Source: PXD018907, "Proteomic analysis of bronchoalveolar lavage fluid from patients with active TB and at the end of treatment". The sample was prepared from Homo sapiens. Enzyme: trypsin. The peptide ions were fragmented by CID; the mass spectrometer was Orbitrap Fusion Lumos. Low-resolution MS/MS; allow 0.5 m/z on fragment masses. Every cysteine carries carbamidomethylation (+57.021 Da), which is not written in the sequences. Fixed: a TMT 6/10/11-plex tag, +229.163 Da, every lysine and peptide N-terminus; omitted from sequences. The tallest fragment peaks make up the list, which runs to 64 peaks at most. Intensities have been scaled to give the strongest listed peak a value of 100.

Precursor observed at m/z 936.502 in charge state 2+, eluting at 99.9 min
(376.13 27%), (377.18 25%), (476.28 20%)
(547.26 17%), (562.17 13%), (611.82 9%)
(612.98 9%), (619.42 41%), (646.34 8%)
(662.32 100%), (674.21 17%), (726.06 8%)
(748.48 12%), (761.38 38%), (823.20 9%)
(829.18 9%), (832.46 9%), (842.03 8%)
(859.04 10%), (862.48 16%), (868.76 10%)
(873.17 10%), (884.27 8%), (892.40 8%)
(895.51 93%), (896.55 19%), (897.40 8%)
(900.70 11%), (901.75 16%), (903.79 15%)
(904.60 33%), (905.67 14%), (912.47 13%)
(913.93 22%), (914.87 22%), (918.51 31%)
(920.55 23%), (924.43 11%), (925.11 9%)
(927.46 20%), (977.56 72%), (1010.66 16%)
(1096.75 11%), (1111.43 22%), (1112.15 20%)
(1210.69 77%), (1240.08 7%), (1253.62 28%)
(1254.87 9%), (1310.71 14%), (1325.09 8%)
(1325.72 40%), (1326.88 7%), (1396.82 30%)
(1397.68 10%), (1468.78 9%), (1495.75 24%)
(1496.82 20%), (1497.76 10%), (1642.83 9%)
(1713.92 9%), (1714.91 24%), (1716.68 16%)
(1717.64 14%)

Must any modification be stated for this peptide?
No, nothing to report.

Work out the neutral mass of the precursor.
Mass (neutral) 1870.989 Da, computed as (m/z − 1.00728) × 2.

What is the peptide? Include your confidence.
FVADVTDFEGWK
Conf.: firm
Lower-ranked matches: none close

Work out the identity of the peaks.
662.32,b4
895.51,y5
1210.69,y8
977.56,b7
619.42,y3
1325.72,y9
761.38,b5
1396.82,y10
1253.62,b9
376.13,y1
1495.75,y11
1111.43,y7
476.28,b2
927.46,precursor-H2O++
896.55,y5 13C
547.26,b3
1010.66,y6
862.48,b6
1310.71,b10
562.17,y2
748.48,y4
1397.68,y10 13C
1326.88,y9 13C

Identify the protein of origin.
Galectin-3-binding protein (LGALS3BP, Q08380), residues 530 to 541.

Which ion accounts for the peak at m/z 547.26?
m/z 547.26 is due to b3, that is, the first 3 residues (FVA), charge 1+.